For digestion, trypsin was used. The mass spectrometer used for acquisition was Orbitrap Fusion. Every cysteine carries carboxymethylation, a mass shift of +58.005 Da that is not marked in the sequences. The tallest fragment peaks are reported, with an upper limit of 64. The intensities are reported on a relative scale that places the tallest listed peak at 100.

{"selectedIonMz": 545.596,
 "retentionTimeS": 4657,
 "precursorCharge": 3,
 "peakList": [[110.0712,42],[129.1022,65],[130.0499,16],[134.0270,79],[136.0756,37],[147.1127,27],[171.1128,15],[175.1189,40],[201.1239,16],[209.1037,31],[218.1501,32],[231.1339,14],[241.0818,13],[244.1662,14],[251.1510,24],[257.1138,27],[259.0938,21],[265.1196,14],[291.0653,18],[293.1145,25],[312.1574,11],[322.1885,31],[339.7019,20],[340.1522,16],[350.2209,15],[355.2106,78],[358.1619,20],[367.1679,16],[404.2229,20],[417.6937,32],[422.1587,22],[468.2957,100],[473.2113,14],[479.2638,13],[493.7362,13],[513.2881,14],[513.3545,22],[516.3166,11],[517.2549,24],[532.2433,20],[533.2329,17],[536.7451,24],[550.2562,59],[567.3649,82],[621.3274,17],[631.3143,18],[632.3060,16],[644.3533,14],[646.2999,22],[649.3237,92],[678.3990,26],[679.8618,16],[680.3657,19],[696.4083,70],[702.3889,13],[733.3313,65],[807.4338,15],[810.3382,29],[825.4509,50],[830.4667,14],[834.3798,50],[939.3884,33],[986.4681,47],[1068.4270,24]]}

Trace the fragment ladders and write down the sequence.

The precursor appears at m/z 545.596 with charge 3+; its neutral mass is 1633.766 Da.

y ions: C-terminus first, starting mass water plus a proton (19.018):
y1 147.1127: +128.0949 = K
y2 218.1501: +71.0374 = A
y3 355.2106: +137.0605 = H
y4 468.2957: +113.0851 = L/I
y5 567.3649: +99.0692 = V
y6 696.4083: +129.0434 = E
y7 825.4509: +129.0426 = E
y8 986.4681: +161.0172 = C(+58.01)
Difference between MH+ and the last y ion: 648.31 = a stretch of undetermined residues

b series from the N-terminal end, starting value H+ (1.007):
b? 550.2562: +549.2489 = a stretch of undetermined residues
b? 649.3237: +99.0675 = V
b? 810.3382: +161.0145 = C(+58.01)
b? 939.3884: +129.0502 = E
b? 1068.4270: +129.0386 = E

The steps fix [gap 549.2489]VCEEVLHAK, where a mass stands for residues that they leave open. L is written for L/I.

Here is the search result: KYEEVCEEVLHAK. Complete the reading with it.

The gap of 549.2489 is KYEE, calculated 549.243.
Whole peptide: calculated 1633.766 Da, measured 1633.766.

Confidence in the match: 99%
Ions assigned:
* 110.0712 = imm H
* 129.1022 = y(1)-H2O
* 136.0756 = imm Y
* 147.1127 = y(1)
* 201.1239 = y(2)-NH3
* 209.1037 = HA internal
* 218.1501 = y(2)
* 241.0818 = EE-H2O internal
* 251.1510 = LH internal
* 259.0938 = EE internal
* 265.1196 = YE-CO internal
* 291.0653 = CE internal
* 293.1145 = YE internal
* 322.1885 = LHA internal
* 339.7019 = y(6)-H2O++
* 340.1522 = EEV-H2O internal
* 350.2209 = VLH internal
* 355.2106 = y(3)
* 358.1619 = EEV internal
* 404.2229 = y(7)-H2O++
* 422.1587 = YEE internal
* 468.2957 = y(4)
* 479.2638 = EVLH internal
* 493.7362 = y(8)++
* 532.2433 = b(4)-H2O
* 533.2329 = b(4)-NH3
* 550.2562 = b(4)
* 567.3649 = y(5)
* 621.3274 = a(5)
* 631.3143 = b(5)-H2O
* 649.3237 = b(5)
* 678.3990 = y(6)-H2O
* 696.4083 = y(6)
* 807.4338 = y(7)-H2O
* 810.3382 = b(6)
* 825.4509 = y(7)
* 939.3884 = b(7)
* 986.4681 = y(8)
* 1068.4270 = b(8)